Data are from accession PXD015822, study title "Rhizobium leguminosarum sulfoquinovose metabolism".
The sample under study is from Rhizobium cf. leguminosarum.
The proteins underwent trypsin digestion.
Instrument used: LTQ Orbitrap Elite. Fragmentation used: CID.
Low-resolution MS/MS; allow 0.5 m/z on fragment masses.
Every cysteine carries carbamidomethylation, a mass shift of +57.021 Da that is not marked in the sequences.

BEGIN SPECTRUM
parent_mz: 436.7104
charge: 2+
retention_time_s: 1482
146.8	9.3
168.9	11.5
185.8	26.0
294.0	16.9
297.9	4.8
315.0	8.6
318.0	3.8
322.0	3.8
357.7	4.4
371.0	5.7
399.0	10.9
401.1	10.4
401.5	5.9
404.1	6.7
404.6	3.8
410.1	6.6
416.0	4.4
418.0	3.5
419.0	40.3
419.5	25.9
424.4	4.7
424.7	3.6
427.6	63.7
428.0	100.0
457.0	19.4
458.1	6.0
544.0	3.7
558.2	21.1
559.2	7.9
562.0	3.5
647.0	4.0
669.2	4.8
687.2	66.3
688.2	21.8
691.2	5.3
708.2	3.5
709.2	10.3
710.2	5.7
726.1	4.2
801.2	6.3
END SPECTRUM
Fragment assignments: y1 146.8; b2-NH3 168.9; b2 185.8; y2 294.0; b3 315.0; b4-NH3 399.0; y6++ 401.1; b4 416.0; prec-H2O++ 428.0; y3 457.0; y3 iso1 458.1; y4 558.2; y4 iso1 559.2; b5-NH3 562.0; y5-H2O 669.2; y5 687.2; y5 iso1 688.2; b6-H2O 708.2; b6-NH3 709.2; b6-NH3 iso1 710.2; b6 726.1; y6 801.2
Proposed sequence: ANETYFK
Probability: 99%
Chemical formula: C40H57N9O13
Monoisotopic mass: 871.4076 Da
Precursor error: -1.5 ppm
Backbone bonds with an ion: 6 of 6
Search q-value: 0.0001
Stretches of unproven order: none